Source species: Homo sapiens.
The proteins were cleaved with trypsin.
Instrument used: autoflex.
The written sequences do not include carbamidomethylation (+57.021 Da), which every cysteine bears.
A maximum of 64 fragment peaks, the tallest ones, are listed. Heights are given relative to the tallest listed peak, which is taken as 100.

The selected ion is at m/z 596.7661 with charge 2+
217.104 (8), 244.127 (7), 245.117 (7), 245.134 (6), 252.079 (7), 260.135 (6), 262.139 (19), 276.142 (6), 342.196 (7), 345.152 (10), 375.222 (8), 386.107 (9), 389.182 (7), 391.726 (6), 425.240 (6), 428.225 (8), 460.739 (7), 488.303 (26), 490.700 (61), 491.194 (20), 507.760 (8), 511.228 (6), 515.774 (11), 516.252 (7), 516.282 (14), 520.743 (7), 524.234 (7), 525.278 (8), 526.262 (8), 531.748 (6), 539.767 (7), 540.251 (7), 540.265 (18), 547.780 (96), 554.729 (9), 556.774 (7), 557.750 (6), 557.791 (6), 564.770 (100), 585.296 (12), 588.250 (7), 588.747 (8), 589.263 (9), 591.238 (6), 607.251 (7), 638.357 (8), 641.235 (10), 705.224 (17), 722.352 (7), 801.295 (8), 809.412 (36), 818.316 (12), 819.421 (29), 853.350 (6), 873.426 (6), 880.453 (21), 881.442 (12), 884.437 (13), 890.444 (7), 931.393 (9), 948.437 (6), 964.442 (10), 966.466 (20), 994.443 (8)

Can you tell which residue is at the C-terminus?
Lysine, i.e. K.

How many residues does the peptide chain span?
Number of residues: 9.

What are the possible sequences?
KM[+15.9949]S[+79.9663]FDIIDK
Reliability: confident
Other contenders: none

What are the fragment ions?
p-CH4SO^2 (564.77), p-H3PO4^2 (547.78), y7-H3PO4 (819.42), y4 (488.30), y8-H3PO4 (966.47), y2 (262.14), b5 (705.22), b6 (818.32), b3-H3PO4 (345.15), b7 (931.39), b6-NH3 (801.30), p-NH3^2+i (588.75), y3 (375.22), p-NH3^2 (588.25), b5-H3PO4 (607.25), y2-NH3 (245.12), y2-H2O (244.13), b8-H3PO4 (948.44), b2 (276.14)